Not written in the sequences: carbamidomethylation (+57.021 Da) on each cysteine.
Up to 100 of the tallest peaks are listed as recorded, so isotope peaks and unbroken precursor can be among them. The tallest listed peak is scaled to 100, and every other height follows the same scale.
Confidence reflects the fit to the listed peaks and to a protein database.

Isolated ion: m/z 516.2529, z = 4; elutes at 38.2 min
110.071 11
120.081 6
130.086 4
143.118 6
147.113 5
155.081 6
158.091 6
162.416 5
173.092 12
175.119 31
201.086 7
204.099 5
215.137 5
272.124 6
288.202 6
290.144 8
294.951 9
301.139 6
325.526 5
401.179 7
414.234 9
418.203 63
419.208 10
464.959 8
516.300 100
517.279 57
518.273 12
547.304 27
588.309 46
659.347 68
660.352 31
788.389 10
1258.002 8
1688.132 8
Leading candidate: HTLEQHNWNIEAAVQDR picked at isotope +1
Confidence: 0.90
Modifications: none
Molecular formula: C88H133N29O29
Bond coverage: 6 of 16
Protein: FAS-associated factor 2 (FAF2, Q96CS3)
Residues: 34-50
Order not shown by the fragments: H1-I10, A13-V14
Matched peaks: y1 175.119, y2 290.144, y3 418.203, y5 588.309, y6 659.347, y7 788.389, y1-17 158.091, y3-17 401.179, internal EA-28 173.092, internal EA 201.086, internal TL 215.137, internal EAA 272.124, immonium H 110.071, y3 13C 419.208, y6 13C 660.352

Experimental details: The biological source of the sample is Homo sapiens. Protease for the digest: trypsin. Fragmentation | HCD.